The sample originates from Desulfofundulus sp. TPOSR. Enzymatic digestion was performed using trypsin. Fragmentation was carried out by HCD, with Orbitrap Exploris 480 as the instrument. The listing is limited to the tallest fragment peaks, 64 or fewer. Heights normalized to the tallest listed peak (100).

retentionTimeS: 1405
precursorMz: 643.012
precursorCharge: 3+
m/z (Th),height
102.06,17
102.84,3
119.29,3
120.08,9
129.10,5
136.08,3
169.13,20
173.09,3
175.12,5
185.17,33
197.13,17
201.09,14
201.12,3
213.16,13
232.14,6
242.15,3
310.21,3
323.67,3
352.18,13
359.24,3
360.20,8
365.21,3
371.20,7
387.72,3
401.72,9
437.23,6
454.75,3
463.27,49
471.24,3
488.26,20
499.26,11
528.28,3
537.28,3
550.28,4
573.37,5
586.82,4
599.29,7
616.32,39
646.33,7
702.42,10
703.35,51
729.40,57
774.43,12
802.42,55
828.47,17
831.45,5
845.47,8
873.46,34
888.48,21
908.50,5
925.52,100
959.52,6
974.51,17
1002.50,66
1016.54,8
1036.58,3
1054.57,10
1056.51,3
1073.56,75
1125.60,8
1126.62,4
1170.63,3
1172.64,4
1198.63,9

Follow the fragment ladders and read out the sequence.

The precursor at m/z 643.012, charge 3+, has a neutral mass of 1926.014 Da.

y series (read from the C-terminus; start 19.018, water plus a proton):
y1 175.12: +156.10 = R
y2 232.14: +57.02 = G
y3 360.20: +128.06 = Q
y4 488.26: +128.06 = Q
y5 616.32: +128.06 = Q
y6 729.40: +113.08 = L/I
y7 828.47: +99.07 = V
y8 925.52: +97.05 = P
y9 1054.57: +129.05 = E
y10 1125.60: +71.03 = A
Interval from the last y ion to the full peptide (MH+): 801.42 = an open gap

In the b series, reading runs from the N-terminus and begins at a proton (1.007):
b? 371.20: +370.19 = an open gap
b? 499.26: +128.06 = Q
b? 646.33: +147.07 = F
b? 703.35: +57.02 = G
b? 802.42: +99.07 = V
b? 873.46: +71.04 = A
b? 1002.50: +129.04 = E
b? 1198.63: +196.13 = perhaps P + V (order unknown)

That gives [gap 370.19]QFGVAEPVLQQQGR; these steps do not settle the rest. Read L as L or I.

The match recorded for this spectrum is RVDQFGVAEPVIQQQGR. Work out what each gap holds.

370.19 = RVD (calculated 370.196)
Total: 1926.007 Da calculated, 1926.014 Da from the precursor.

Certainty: high
Labelled peaks:
y1	175.12
y2	232.14
y3	360.20
y4	488.26
y5	616.32
y6	729.40
y6^2+	365.21
y7	828.47
y8	925.52
y8^2+	463.27
y9	1054.57
y10	1125.60
b3	371.20
b4	499.26
b5	646.33
b5^2+	323.67
b6	703.35
b6^2+	352.18
b7	802.42
b7^2+	401.72
b8	873.46
b8^2+	437.23
b9	1002.50
b10^2+	550.28
b11	1198.63
y5-NH3	599.29
y8-NH3	908.50
y8-NH3^2+	454.75
b2-NH3^2+	120.08
a7	774.43
a8	845.47
a9	974.51
a11	1170.63
internal PV-CO	169.13
internal AE-CO	173.09
internal PV	197.13
internal AE	201.09
internal IQ	242.15
internal PVI	310.21
imm. E	102.06
Likely co-fragmented peptide: LVGGAGEETILAR (2+), giving b2 213.16, y3 359.24, y5 573.37, y6 702.42, y7 831.45, y8 888.48, y9 959.52, y10 1016.54, y11 1073.56, y12 1172.64